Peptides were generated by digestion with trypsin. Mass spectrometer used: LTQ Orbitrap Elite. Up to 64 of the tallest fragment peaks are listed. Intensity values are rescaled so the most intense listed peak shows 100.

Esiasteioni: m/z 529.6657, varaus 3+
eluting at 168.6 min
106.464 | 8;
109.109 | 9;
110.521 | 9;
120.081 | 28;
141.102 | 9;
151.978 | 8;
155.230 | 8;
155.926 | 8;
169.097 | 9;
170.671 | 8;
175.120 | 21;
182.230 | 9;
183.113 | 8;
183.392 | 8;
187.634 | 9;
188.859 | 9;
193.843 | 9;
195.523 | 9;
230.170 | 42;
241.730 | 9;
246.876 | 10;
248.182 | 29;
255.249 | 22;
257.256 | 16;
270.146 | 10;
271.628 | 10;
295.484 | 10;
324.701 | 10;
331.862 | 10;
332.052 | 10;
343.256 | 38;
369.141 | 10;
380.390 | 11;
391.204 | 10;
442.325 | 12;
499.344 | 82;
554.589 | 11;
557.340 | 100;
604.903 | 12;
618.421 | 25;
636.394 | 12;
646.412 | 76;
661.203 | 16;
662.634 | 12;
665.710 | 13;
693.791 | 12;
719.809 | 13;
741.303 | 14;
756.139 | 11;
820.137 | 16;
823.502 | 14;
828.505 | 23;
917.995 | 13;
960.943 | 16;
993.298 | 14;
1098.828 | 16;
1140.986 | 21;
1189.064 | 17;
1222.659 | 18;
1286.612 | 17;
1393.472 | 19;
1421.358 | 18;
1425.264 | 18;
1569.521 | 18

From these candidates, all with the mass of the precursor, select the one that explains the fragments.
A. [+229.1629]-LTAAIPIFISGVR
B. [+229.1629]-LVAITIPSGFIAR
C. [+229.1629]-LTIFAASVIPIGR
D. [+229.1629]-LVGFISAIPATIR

Selected: D, [+229.1629]-LVGFISAIPATIR. Matching b and y ions: 2 for A, 3 for B, 2 for C and 7 for D.

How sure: 98%
Labelled peaks:
120.081: immonium F
175.120: y1
230.170: intact tag
270.146: internal PAT
343.256: b1
442.325: b2
499.344: b3
557.340: y5
618.421: a4
646.412: b4
828.505: y8